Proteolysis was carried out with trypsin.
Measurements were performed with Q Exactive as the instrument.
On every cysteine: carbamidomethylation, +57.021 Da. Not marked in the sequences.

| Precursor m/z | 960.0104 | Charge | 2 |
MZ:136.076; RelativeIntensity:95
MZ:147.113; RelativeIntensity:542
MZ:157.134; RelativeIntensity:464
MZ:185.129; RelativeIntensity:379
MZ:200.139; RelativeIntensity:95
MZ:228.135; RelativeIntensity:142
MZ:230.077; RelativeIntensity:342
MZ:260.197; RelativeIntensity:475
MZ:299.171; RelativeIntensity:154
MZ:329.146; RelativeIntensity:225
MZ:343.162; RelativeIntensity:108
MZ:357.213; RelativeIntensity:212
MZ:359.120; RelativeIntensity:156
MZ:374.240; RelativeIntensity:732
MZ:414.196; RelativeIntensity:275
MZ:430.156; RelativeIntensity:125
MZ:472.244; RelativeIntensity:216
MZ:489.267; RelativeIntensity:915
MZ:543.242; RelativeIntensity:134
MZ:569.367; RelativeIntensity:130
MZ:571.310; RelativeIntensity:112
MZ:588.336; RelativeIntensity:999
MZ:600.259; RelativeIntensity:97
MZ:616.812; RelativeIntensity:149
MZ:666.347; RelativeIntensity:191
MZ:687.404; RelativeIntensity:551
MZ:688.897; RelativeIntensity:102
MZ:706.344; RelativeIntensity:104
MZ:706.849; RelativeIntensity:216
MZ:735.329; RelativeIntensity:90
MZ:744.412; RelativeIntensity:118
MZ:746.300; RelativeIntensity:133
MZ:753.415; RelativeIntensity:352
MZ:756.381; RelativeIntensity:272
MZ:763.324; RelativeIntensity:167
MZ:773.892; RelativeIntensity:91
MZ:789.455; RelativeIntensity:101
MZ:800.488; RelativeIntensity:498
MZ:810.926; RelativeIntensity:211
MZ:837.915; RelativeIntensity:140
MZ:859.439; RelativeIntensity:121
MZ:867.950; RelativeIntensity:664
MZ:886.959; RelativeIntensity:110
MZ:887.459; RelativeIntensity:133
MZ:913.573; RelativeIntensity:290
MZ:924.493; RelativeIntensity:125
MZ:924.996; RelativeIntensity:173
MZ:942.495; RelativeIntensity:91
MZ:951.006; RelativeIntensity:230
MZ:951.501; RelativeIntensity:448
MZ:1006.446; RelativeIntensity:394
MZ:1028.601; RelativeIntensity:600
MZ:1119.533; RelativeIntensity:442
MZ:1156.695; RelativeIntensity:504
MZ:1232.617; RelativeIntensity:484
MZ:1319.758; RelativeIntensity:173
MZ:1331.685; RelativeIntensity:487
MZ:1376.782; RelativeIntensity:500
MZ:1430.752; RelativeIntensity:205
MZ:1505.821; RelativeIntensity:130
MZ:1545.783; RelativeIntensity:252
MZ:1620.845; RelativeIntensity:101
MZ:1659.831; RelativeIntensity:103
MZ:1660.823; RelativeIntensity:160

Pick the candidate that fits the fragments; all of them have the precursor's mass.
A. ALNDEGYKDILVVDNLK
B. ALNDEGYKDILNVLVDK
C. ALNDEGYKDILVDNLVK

A; ALNDEGYKDILVVDNLK.

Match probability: 99%
What each peak is:
y1 +K	147.113
y2 +L	260.197
y3 +N	374.240
y4 +D	489.267
y5 +V	588.336
y6 +V	687.404
y7 +L	800.488
y8 +I	913.573
y9 +D	1028.601
y10 +K	1156.695
y11 +Y	1319.758
y12 +G	1376.782
y12²⁺	688.897
y13 +E	1505.821
y13²⁺	753.415
y14 +D	1620.845
y14²⁺	810.926
y15²⁺ +N	867.950
y16²⁺ +L	924.493
b2 +AL	185.129
b3 +N	299.171
b4 +D	414.196
b5 +E	543.242
b6 +G	600.259
b7 +Y	763.324
b9 +KD	1006.446
b10 +I	1119.533
b11 +L	1232.617
b11²⁺	616.812
b12 +V	1331.685
b12²⁺	666.347
b13 +V	1430.752
b14 +D	1545.783
b15 +N	1659.831
b16²⁺ +L	886.959
y3-NH3	357.213
y4-NH3	472.244
y5-NH3	571.310
y13-H2O²⁺	744.412
y15-NH3²⁺	859.439
b7-NH3	746.300
a2	157.134
a7	735.329
parent-H2O²⁺	951.006
parent-NH3²⁺	951.501
int LN-CO	200.139
int LN	228.135
int ND	230.077
int VDN	329.146
int LND	343.162
int NDE	359.120
imm. Y	136.076
b16²⁺ isotope	887.459
y16²⁺ isotope	924.996
b15 isotope	1660.823